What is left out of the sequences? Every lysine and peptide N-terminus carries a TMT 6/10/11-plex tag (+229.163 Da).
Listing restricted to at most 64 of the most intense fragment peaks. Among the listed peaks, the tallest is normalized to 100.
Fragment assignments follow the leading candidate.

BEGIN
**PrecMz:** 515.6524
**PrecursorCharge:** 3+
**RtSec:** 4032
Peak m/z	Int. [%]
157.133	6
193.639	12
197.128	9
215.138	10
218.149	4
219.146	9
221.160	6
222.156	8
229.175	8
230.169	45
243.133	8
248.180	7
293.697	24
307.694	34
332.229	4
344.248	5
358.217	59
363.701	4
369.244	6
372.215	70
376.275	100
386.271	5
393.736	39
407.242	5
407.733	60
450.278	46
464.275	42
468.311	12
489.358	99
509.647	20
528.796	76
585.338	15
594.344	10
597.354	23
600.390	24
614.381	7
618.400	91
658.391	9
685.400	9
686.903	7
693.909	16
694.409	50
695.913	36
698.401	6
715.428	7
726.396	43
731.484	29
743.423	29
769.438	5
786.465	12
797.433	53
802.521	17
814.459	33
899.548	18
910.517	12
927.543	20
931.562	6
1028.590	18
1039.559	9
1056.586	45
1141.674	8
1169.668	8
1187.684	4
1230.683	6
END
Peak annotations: y1 376.275, y2 489.358, y3 618.400, b7^2 528.796, b4^2 372.215, b5^2 407.733, b5-NH3 797.433, b7 1056.586, cleaved tag 230.169, b4-NH3 726.396, b6^2 464.275, b3^2 307.694, b5 814.459, b4 743.423, y4 731.484, y3-H2O 600.390, b3-NH3 597.354, precursor-H2O^3 509.647, b6 927.543, a7 1028.590, a6 899.548, y5 802.521, b8^2 585.338, b1^2 193.639, b2-NH3 468.311, a5 786.465, b6-NH3 910.517, int. IE-CO 215.138, b7-NH3 1039.559, int. IE 243.133, a8 1141.674, b8 1169.668, b3 614.381, a4 715.428, y6 931.562, b1 386.271, b4-NH3^2 363.701
Candidates:
  RVEEAIELK - moderate, 75%
Precursor neutral mass: 1543.935 Da

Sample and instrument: The sample under study is from Homo sapiens. The proteins underwent trypsin digestion. Spectra were acquired by HCD fragmentation; the instrument was Orbitrap Exploris 480.